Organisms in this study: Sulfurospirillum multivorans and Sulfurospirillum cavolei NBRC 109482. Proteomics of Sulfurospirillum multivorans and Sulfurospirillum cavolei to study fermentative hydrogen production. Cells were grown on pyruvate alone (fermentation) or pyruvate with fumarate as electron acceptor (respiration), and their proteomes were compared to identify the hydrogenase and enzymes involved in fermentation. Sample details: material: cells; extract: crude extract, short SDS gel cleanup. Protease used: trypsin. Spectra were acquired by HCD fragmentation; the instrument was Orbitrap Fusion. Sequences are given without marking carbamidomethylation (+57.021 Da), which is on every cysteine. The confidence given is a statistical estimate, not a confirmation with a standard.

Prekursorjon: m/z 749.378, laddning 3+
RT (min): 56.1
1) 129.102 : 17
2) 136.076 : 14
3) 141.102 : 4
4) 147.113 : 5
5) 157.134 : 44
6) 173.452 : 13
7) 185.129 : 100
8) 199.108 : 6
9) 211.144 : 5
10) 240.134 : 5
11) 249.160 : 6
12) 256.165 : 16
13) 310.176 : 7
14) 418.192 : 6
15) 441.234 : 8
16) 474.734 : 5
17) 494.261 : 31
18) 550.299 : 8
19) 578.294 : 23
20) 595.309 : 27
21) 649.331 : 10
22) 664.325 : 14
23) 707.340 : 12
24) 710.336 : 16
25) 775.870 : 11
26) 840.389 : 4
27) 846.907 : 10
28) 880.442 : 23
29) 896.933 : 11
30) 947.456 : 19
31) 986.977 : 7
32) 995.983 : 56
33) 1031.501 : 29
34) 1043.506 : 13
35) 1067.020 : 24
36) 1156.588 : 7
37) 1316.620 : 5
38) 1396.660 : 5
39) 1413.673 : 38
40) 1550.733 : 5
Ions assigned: y1+ (147.113) | y2+ (310.176) | y3++ (199.108) | y4+ (494.261) | y5+ (595.309) | y6+ (710.336) | y8+ (880.442) | y9+ (1043.506) | y10+ (1156.588) | y11+ (1316.620) | y12+ (1413.673) | y12++ (707.340) | y13+ (1550.733) | y13++ (775.870) | y14++ (840.389) | y15++ (896.933) | y16++ (947.456) | y17++ (995.983) | y17+++ (664.325) | y18++ (1031.501) | y19++ (1067.020) | b2+ (185.129) | b3+ (256.165) | y1-H2O+ (129.102) | y17-H2O++ (986.977) | a2+ (157.134) | internal AAP (240.134) | internal PTIE (441.234) | internal PTIEH (578.294) | imm(Y) (136.076)
Assignment: IAAPTIEHPCLYGIDTPSYK
Confidence: 99%
Mods: only the fixed ones; Theoretical neutral mass: 2245.1089 Da; Bonds covered: 18 of 19; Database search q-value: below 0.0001; Measured neutral mass: 2245.112 Da; Order not shown by the fragments: G13-I14